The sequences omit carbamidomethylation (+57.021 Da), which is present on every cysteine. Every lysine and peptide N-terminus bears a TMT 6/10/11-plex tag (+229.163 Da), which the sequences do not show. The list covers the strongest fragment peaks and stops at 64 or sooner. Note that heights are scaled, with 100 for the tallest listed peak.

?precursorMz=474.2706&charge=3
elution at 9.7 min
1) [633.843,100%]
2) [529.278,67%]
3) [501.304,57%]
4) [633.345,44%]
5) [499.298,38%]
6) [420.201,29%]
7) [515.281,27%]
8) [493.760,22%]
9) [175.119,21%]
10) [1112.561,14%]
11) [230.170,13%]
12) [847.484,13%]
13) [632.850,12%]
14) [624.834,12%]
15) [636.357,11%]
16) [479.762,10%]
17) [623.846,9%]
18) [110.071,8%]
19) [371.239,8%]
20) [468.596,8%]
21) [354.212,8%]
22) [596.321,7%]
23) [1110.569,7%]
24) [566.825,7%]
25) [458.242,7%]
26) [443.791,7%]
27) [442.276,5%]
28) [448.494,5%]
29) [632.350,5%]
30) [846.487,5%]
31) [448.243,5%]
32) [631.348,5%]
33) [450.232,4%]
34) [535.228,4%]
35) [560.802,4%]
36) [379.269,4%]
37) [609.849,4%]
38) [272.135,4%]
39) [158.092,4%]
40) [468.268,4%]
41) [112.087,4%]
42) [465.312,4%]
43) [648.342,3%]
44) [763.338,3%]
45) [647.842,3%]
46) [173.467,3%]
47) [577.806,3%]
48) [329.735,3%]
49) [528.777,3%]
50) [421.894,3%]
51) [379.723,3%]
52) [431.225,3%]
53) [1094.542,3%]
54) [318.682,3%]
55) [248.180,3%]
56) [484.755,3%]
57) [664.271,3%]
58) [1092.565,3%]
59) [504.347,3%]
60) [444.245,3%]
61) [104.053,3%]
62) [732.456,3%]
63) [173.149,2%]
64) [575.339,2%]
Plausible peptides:
  AKVEDMNR [secure, 99%]
Modified residues: only the fixed ones
Monoisotopic mass: 1419.7910 Da
Precursor error: -0.7 ppm
Share of listed intensity explained: 27%
Bonds covered: 7 of 7
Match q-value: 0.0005
Protein match: 60S ribosomal protein L36 (CTHT_0066200, G0SGG0)
Residues: 91-98
Species: Chaetomium thermophilum
Identified fragments: 501.304 b5++; 420.201 y3+; 175.119 y1+; 230.170 intact tag; 623.846 b7++; 468.596 parent-NH3+++; 566.825 b6++; 443.791 b4++; 535.228 y4+; 560.802 y7++; 379.269 b3++; 272.135 y2-NH3+; 158.092 y1-NH3+; 468.268 parent-H2O+++; 112.087 imm R-NH3; 763.338 y6+; 329.735 b2++; 664.271 y5+; 104.053 imm M

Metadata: The sample analysed here came from Thermochaetoides thermophila. The sample: strain: CGMCC 3.17990; material: mycelium; medium: CCM medium; time: 3 days growth; temperature: 30, 50 and 55 °C mixed in one TMT set; fraction: 18. Peptides were produced with trypsin as the protease. Fragment spectra were generated by HCD and measured on Q Exactive Plus.